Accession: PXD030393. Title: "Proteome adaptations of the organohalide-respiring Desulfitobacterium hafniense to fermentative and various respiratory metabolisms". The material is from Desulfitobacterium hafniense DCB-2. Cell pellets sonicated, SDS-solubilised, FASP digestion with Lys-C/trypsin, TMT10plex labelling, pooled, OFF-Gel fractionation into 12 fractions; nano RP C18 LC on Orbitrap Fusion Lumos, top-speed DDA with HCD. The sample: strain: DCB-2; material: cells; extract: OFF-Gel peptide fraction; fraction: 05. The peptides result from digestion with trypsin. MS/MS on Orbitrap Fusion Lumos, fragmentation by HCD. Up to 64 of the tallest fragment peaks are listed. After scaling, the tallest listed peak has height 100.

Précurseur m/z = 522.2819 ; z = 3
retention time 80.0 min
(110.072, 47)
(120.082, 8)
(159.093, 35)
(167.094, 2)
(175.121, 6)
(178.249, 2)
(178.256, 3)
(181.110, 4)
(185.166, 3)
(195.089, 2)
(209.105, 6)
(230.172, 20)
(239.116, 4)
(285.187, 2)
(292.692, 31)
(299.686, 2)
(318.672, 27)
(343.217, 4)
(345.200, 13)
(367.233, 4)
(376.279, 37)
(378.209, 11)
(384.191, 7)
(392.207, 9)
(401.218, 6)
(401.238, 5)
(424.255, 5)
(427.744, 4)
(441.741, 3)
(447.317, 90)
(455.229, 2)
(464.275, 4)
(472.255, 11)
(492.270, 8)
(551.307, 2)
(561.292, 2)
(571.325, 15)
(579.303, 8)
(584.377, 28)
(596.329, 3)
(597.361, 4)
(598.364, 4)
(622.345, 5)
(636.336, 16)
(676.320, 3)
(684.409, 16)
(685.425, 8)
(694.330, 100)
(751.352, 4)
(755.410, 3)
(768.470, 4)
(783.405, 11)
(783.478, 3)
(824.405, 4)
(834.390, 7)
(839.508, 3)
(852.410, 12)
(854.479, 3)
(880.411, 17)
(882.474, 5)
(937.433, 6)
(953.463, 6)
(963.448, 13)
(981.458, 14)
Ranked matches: {"[TMT6plex]-DFSDWTHAK[TMT6plex]": 0.99}
Share of listed intensity explained: 69%
Backbone bonds with an ion: 8 of 8
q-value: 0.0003
Source protein: nitrite reductase (cytochrome; ammonia-forming) (Dhaf_4234, B8FUH1)
Protein positions: 229-237
Neutral mass: 1563.824 Da
Residues the ladder does not order: none
Assignments: 376.279 (y1); 447.317 (y2); 584.377 (y3); 292.692 (y3++); 685.425 (y4); 343.217 (y4++); 345.200 (b1); 492.270 (b2); 579.303 (b3); 694.330 (b4); 880.411 (b5); 981.458 (b6); 854.479 (y5-NH3); 427.744 (y5-NH3++); 561.292 (b3-H2O); 676.320 (b4-H2O); 963.448 (b6-H2O); 464.275 (a2); 551.307 (a3); 953.463 (a6); 181.110 (internal HA-CO); 209.105 (internal HA); 239.116 (internal TH); 110.072 (H immonium); 120.082 (F immonium); 159.093 (W immonium); 230.172 (cleaved tag)
Probable second peptide in the scan: [TMT6plex]-HGPDFVLVAPER (3+), giving 175.121 (y1); 401.218 (y3); 424.255 (b2); 472.255 (y4); 571.325 (y5); 636.336 (b4); 684.409 (y6); 783.405 (b5); 783.478 (y7); 882.474 (b6)